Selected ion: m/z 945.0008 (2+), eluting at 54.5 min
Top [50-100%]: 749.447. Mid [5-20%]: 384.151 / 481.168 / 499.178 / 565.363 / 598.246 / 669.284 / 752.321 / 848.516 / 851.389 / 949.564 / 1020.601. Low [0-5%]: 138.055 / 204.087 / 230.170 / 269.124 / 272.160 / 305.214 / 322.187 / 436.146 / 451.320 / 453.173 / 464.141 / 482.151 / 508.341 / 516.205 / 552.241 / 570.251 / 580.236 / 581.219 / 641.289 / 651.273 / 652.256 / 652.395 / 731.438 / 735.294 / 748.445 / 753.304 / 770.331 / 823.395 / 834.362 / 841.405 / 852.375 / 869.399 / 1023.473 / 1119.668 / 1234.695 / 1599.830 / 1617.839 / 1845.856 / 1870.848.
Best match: TGLPGNDDVATVPSGGK(+304.21)
Certainty: 99%
Other candidates: none close
Molecular formula: C74[13C]7H134N20[15N]2O29
Theoretical neutral mass: 1887.9863 Da
Backbone bonds with an ion: 11 of 16
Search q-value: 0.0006
Protein match: Teneurin-2 (Tenm2, Q9R1K2)
Protein positions: 420-436
Organism: Rattus norvegicus
Precursor neutral mass: 1887.987 Da
Residues the ladder does not order: T1-L3, P4-D7
Fragment assignments:
749.447: y5
1020.601: y8
499.178: internal-PGNDD
848.516: y6
752.321: b8-H2O
949.564: y7
384.151: internal-PGND
851.389: b9-H2O
598.246: internal-PGNDDV
565.363: y3
652.395: y4
1617.839: y14
869.399: b9
770.331: b8
269.124: internal-PGN
841.405: a9
731.438: y5-H2O
1119.668: y9
753.304: b8-NH3
451.320: y1
508.341: y2
852.375: b9-NH3
305.214: cleaved tag
1234.695: y10
1023.473: b11-H2O
1599.830: y14-H2O
272.160: b3

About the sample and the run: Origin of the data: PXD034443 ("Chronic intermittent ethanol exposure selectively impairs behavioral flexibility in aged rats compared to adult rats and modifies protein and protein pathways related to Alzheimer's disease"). The sample was sourced from Rattus norvegicus. enzyme=trypsin. Acquisition was done on Q Exactive HF.